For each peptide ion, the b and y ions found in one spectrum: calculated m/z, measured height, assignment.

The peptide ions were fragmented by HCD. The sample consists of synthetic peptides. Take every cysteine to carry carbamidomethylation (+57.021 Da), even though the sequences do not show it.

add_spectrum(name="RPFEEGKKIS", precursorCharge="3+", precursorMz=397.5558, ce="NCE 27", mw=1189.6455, peak_list=[
    (106.0499, 69, "y1"),
    (254.1611, 62, "b2"),
    (266.6763, 71, "y5^2+"),
    (331.1976, 19, "y6^2+"),
    (347.2289, 8, "y3"),
    (401.2296, 99, "b3"),
    (469.2531, 14, "y8^2+"),
    (475.3239, 13, "y4"),
    (486.7667, 66, "b8^2+"),
    (530.2722, 100, "b4"),
    (532.3453, 37, "y5"),
    (543.3087, 75, "b9^2+"),
    (659.3148, 37, "b5"),
    (661.3879, 27, "y6"),
    (716.3362, 12, "b6"),
    (844.4312, 31, "b7")
])

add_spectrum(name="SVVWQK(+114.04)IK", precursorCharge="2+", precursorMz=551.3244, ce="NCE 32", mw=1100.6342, peak_list=[
    (147.1128, 13, "y1"),
    (187.1077, 72, "b2"),
    (260.1969, 6, "y2"),
    (286.1761, 12, "b3"),
    (408.7400, 13, "y5^2+"),
    (458.2742, 13, "y6^2+"),
    (502.3347, 26, "y3"),
    (630.3933, 44, "y4"),
    (816.4727, 100, "y5"),
    (915.5411, 63, "y6")
])

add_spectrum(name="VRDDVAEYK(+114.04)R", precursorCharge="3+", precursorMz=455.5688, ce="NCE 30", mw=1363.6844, peak_list=[
    (175.1190, 16, "y1"),
    (243.6190, 9, "b4^2+"),
    (256.1768, 2, "b2"),
    (290.6637, 6, "y3^2+"),
    (328.6718, 2, "b6^2+"),
    (371.2037, 3, "b3"),
    (390.7036, 2, "y5^2+"),
    (417.2568, 21, "y2"),
    (486.2307, 100, "b4"),
    (580.3202, 63, "y3"),
    (585.2991, 93, "b5"),
    (656.3362, 48, "b6"),
    (709.3628, 60, "y4"),
    (780.3999, 24, "y5"),
    (785.3788, 21, "b7")
])

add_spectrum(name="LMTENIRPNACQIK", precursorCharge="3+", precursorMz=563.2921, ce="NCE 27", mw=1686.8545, peak_list=[
    (147.1128, 2, "y1"),
    (245.1318, 7, "b2"),
    (260.1969, 1, "y2"),
    (493.7636, 2, "y8^2+"),
    (550.3057, 2, "y9^2+"),
    (607.3271, 11, "y10^2+"),
    (671.8484, 12, "y11^2+"),
    (722.3723, 100, "y12^2+"),
    (787.8925, 23, "y13^2+"),
    (830.4189, 2, "y7")
])

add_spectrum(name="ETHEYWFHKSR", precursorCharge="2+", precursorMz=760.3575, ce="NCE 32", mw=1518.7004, peak_list=[
    (175.1190, 14, "y1"),
    (262.1510, 19, "y2"),
    (368.1565, 33, "b3"),
    (390.2459, 21, "y3"),
    (497.1991, 31, "b4"),
    (512.2616, 2, "y7^2+"),
    (527.3049, 32, "y4"),
    (576.7829, 7, "y8^2+"),
    (645.3123, 65, "y9^2+"),
    (660.2624, 13, "b5"),
    (674.3733, 48, "y5"),
    (695.8362, 22, "y10^2+"),
    (846.3417, 4, "b6"),
    (860.4526, 68, "y6"),
    (993.4101, 5, "b7"),
    (1023.5159, 100, "y7"),
    (1130.4690, 2, "b8"),
    (1152.5585, 66, "y8"),
    (1258.5640, 4, "b9"),
    (1289.6174, 8, "y9")
])

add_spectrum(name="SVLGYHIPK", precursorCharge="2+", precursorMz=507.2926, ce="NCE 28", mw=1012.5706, peak_list=[
    (147.1128, 9, "y1"),
    (187.1077, 74, "b2"),
    (244.1656, 44, "y2"),
    (300.1918, 7, "b3"),
    (329.1896, 1, "y5^2+"),
    (357.2133, 2, "b4"),
    (357.2496, 9, "y3"),
    (357.7003, 4, "y6^2+"),
    (414.2423, 82, "y7^2+"),
    (463.7766, 8, "y8^2+"),
    (494.3085, 6, "y4"),
    (657.3355, 18, "b6"),
    (714.3933, 65, "y6"),
    (770.4196, 17, "b7"),
    (827.4774, 100, "y7"),
    (867.4723, 1, "b8")
])

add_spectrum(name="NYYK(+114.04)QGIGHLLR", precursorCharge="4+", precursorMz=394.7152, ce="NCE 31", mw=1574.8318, peak_list=[
    (175.1190, 29, "y1"),
    (269.6766, 40, "y4^2+"),
    (278.1135, 11, "b2"),
    (288.2030, 39, "y2"),
    (298.1874, 66, "y5^2+"),
    (354.7294, 16, "y6^2+"),
    (379.2280, 5, "y9^3+"),
    (383.2401, 72, "y7^2+"),
    (401.2871, 72, "y3"),
    (433.5825, 13, "y10^3+"),
    (441.1768, 6, "b3"),
    (447.2694, 10, "y8^2+"),
    (538.3460, 25, "y4"),
    (568.3384, 10, "y9^2+"),
    (595.3674, 100, "y5"),
    (649.8701, 3, "y10^2+"),
    (708.4515, 12, "y6"),
    (765.4730, 35, "y7"),
    (893.5316, 18, "y8")
])

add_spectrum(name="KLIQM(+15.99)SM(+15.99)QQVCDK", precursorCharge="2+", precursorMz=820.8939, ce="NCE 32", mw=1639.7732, peak_list=[
    (147.1128, 22, "y1"),
    (242.1863, 22, "b2"),
    (262.1397, 29, "y2"),
    (355.2704, 37, "b3"),
    (422.1704, 100, "y3"),
    (483.3289, 5, "b4"),
    (496.7488, 10, "b8^2+"),
    (521.2388, 39, "y4"),
    (560.7781, 7, "b9^2+"),
    (630.3643, 7, "b5"),
    (649.2974, 12, "y5"),
    (700.3044, 10, "y11^2+"),
    (777.3560, 10, "y6"),
    (924.3914, 5, "y7"),
    (1011.4234, 20, "y8"),
    (1120.5490, 12, "b9"),
    (1158.4587, 22, "y9"),
    (1219.6173, 7, "b10"),
    (1286.5173, 7, "y10"),
    (1399.6014, 15, "y11")
])

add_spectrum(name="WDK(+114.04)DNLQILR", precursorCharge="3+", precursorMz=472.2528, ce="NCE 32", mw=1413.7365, peak_list=[
    (175.1190, 31, "y1"),
    (201.1472, 1, "y3^2+"),
    (288.2030, 31, "y2"),
    (302.1135, 3, "b2"),
    (321.7185, 2, "y5^2+"),
    (387.1643, 1, "b5^2+"),
    (401.2871, 86, "y3"),
    (443.7063, 3, "b6^2+"),
    (529.3456, 100, "y4"),
    (544.2514, 3, "b3"),
    (557.3224, 3, "y8^2+"),
    (642.4297, 12, "y5"),
    (659.2784, 5, "b4"),
    (756.4727, 6, "y6"),
    (773.3213, 10, "b5"),
    (871.4996, 8, "y7"),
    (886.4053, 3, "b6")
])

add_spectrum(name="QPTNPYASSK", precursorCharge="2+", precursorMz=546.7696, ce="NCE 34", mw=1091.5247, peak_list=[
    (147.1128, 14, "y1"),
    (234.1448, 19, "y2"),
    (321.1768, 28, "y3"),
    (326.6687, 9, "y6^2+"),
    (327.1663, 4, "b3"),
    (392.2140, 25, "y4"),
    (482.7404, 3, "y9^2+"),
    (538.2620, 54, "b5"),
    (555.2773, 12, "y5"),
    (652.3301, 100, "y6"),
    (766.3730, 10, "y7"),
    (867.4207, 18, "y8"),
    (946.4265, 4, "b9"),
    (964.4734, 2, "y9")
])

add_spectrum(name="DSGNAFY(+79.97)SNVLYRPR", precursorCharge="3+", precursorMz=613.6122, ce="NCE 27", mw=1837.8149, peak_list=[
    (203.0663, 13, "b2"),
    (260.0877, 1, "b3"),
    (272.1717, 5, "y2"),
    (352.7137, 3, "y5^2+"),
    (374.1306, 8, "b4"),
    (402.2480, 1, "y6^2+"),
    (428.2728, 3, "y3"),
    (445.1678, 11, "b5"),
    (459.2694, 3, "y7^2+"),
    (502.7854, 18, "y8^2+"),
    (591.3362, 4, "y4"),
    (624.3003, 70, "y9^2+"),
    (697.8345, 100, "y10^2+"),
    (704.4202, 9, "y5"),
    (733.3530, 85, "y11^2+"),
    (790.3745, 18, "y12^2+"),
    (818.8852, 45, "y13^2+"),
    (862.4012, 2, "y14^2+")
])